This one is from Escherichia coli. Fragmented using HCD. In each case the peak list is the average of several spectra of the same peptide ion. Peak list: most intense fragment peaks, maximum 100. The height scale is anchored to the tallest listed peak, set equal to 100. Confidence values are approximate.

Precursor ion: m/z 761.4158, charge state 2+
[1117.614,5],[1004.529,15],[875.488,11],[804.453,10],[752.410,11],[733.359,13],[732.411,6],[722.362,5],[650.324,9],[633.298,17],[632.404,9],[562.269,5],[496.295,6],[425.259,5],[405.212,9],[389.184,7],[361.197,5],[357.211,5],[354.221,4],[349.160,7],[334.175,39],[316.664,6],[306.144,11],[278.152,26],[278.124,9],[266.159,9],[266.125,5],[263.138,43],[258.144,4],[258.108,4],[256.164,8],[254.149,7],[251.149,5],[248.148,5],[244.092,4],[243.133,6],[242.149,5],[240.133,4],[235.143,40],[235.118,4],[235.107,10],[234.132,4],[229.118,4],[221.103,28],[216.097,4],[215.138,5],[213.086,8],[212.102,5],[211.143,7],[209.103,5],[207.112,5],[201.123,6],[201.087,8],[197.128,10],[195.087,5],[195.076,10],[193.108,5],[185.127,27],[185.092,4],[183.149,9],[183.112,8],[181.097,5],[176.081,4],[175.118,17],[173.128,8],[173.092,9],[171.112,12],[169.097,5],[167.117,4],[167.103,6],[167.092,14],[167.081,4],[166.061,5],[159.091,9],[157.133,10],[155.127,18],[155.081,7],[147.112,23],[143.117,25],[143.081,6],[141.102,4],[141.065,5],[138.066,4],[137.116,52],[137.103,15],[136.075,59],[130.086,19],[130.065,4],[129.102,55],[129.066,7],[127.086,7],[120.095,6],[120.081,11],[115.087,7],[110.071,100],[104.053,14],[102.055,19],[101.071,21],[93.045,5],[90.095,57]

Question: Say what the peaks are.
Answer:
* 101.07 = Q immonium
* 102.06 = E immonium
* 136.08 = Y immonium
* 137.12 = y1-H2O
* 155.13 = y1
* 235.14 = a2
* 244.09 = internal AGD
* 256.16 = internal AAI
* 258.11 = internal EAG
* 263.14 = b2
* 266.16 = y2-NH3
* 306.14 = internal YAA
* 334.18 = b3
* 354.22 = y3
* 405.21 = b4
* 425.26 = y4
* 496.30 = y5
* 632.40 = y6
* 752.41 = precursor-H2O++
* 804.45 = y8
* 875.49 = y9
* 1004.53 = y10
* 1117.61 = y11

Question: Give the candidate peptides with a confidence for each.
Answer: VYAAIEAGDK(+8.01)AAAQK(+8.01)
Match confidence: 99%

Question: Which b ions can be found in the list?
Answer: b2, b3 and b4.

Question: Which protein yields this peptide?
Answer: Small ribosomal subunit protein bS20 (rpsT, P0A7U7), residues 35 to 49.

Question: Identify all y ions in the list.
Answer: y1, y3, y4, y5, y6, y8, y9, y10 and y11.